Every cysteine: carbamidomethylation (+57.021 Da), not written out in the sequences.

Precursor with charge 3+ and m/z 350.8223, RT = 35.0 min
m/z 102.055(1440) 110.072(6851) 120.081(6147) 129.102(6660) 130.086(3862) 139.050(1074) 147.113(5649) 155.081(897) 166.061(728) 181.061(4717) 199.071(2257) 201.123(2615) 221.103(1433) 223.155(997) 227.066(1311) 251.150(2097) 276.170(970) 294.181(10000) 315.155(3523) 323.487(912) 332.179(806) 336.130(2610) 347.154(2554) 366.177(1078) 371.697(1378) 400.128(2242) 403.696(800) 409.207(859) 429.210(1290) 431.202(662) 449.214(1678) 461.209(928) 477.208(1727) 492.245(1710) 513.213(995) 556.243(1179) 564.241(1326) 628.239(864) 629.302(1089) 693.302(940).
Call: EDLHM[Oxidation]DFK
Confidence in the match: 0.99
Mods: oxidation on M5
Elemental formula: C45H67N11O16S
Theoretical neutral mass: 1049.4488 Da
Error: -3.5 ppm
Share of listed intensity explained: 75%
Source protein: Interleukin-1 receptor type 2 (IL1R2, P27930)
Residues: 318-325
Species: Homo sapiens
Order taken from the database: none
Annotation: y2 at 294.181; imm H at 110.072; y1-18 at 129.102; imm F at 120.081; y1 at 147.113; y1-17 at 130.086; y5-64^2 at 315.155; y5^2 at 347.154; internal HM[Oxidation]D at 400.128; internal LH at 251.150; b4-18 at 477.208; y4-64 at 492.245; a1 at 102.055; y6-64^2 at 371.697; b2-18 at 227.066; y7-64^2 at 429.210; y4 at 556.243; y5-64 at 629.302; internal DLH at 366.177; internal LH-28 at 223.155; internal DLHM[Oxidation] at 513.213; y2-18 at 276.170; y5 at 693.302; y7^2 at 461.209; y3 at 409.207; y6^2 at 403.696

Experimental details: Sampled organism(s): Homo sapiens. The sample: extract: depleted plasma, basic reversed-phase peptide fraction; fraction: 1. Proteolysis: trypsin. Fragmentation | HCD.